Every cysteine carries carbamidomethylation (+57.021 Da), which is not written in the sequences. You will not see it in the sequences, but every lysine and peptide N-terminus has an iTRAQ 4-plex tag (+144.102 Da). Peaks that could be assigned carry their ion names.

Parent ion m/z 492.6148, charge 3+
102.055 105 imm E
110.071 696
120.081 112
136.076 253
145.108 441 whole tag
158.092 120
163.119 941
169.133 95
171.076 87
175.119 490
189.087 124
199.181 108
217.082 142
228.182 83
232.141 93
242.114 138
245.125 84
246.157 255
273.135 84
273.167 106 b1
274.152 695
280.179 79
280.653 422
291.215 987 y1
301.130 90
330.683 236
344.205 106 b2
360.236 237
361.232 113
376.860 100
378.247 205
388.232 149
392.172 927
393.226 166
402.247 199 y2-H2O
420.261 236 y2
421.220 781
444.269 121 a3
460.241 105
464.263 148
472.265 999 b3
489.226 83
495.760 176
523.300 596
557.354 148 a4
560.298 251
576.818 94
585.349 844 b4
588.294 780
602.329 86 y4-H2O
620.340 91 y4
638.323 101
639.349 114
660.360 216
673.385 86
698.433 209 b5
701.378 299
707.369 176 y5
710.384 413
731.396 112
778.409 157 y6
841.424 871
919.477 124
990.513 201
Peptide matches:
#1 QAQILASEAEK | firm, 99%
PTMs: only the fixed ones
Formula: C58[13C]6H110N16[15N]2O21
Monoisotopic mass: 1474.8235 Da
Precursor error: -0.6 ppm
Intensity explained: 28%
Backbone bonds with an ion: 9 of 10
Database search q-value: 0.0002
Protein match: Stomatin-like protein 2, mitochondrial (Stoml2, Q99JB2)
Organism: Mus musculus
Order not shown by the fragments: E8-A9

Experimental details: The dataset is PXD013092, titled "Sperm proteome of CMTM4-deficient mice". Sample species: Mus musculus. The sample: material: sperm; itraq mix: Cmtm4 knockout and wild type. The proteins were cleaved with trypsin. Tandem mass spectra were obtained on Q Exactive.